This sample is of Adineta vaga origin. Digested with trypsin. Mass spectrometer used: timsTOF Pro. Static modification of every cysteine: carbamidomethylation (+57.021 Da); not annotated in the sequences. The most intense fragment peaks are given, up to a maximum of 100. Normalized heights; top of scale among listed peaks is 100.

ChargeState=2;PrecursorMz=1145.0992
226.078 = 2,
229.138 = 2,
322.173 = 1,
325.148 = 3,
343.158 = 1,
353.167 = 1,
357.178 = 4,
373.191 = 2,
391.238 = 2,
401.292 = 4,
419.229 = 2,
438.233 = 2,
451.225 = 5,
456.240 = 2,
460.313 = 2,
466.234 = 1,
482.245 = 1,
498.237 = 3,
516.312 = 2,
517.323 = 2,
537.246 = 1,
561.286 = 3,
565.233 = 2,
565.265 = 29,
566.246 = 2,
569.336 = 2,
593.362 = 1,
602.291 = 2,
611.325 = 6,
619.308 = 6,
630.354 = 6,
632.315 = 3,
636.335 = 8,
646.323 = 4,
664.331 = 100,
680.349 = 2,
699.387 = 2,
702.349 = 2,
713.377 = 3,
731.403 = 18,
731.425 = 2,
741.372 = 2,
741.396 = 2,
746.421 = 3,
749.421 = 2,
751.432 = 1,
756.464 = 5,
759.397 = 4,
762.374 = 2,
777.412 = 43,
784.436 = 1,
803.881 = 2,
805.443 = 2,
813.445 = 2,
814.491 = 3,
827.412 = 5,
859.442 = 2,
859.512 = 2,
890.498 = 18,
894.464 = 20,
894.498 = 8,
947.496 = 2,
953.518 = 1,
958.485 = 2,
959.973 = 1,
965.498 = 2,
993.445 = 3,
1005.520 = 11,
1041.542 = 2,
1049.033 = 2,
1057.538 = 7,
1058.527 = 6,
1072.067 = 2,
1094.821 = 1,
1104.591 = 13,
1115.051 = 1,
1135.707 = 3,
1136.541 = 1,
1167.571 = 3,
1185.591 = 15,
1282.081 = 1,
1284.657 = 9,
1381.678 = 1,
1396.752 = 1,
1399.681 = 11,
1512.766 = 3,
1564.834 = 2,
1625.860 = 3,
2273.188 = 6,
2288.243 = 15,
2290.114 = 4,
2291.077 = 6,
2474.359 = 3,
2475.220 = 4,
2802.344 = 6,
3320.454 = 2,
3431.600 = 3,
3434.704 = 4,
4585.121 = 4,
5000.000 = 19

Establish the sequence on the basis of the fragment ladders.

The precursor m/z of 1145.0992 at charge 2+ translates to a neutral mass of 2288.184 Da.

y ions, from the C-terminus, starting at water plus a proton (19.018):
y? 401.292: +382.274 = a gap (residues unknown)
y? 516.312: +115.020 = D
y? 630.354: +114.042 = N
y? 731.403: +101.049 = T
y? 894.464: +163.061 = Y
y? 1057.538: +163.074 = Y
y? 1185.591: +128.053 = Q
y? 1284.657: +99.066 = V
y? 1399.681: +115.024 = D
y? 1512.766: +113.085 = L/I
y? 1625.860: +113.094 = L/I
Going from the last y ion to the whole peptide (MH+): 663.33 = a gap (residues unknown)

Here is the b series, read from the N-terminus and starting from a proton (1.007):
b? 322.173: +321.166 = a gap (residues unknown)
b? 451.225: +129.052 = E
b? 565.265: +114.040 = N
b? 664.331: +99.066 = V
b? 777.412: +113.081 = L/I
b? 890.498: +113.086 = L/I
b? 1005.520: +115.022 = D
b? 1104.591: +99.071 = V

Combined: {321.166}ENVLLDVQYYTND{382.274}. These steps give only the mass of each gap. Mass does not tell L from I, so L stands for either.

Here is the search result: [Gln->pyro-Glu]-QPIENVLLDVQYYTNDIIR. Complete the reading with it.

321.166 = [Gln->pyro-Glu]-QPI (calculated 321.169)
382.274 = IIR (calculated 382.269)
Its calculated mass is 2288.169 Da, and the precursor gives 2288.184.

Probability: 0.99
Annotated peaks:
401.292 y3
516.312 y4
630.354 y5
731.403 y6
894.464 y7
1057.538 y8
1185.591 y9
1284.657 y10
1399.681 y11
1512.766 y12
1625.860 y13
322.173 b3
451.225 b4
565.265 b5
664.331 b6
777.412 b7
890.498 b8
1005.520 b9
1104.591 b10
1167.571 y9-H2O
1381.678 y11-H2O
646.323 b6-H2O
759.397 b7-H2O
636.335 a6
749.421 a7
325.148 int ENV-H2O
343.158 int ENV
357.178 int IEN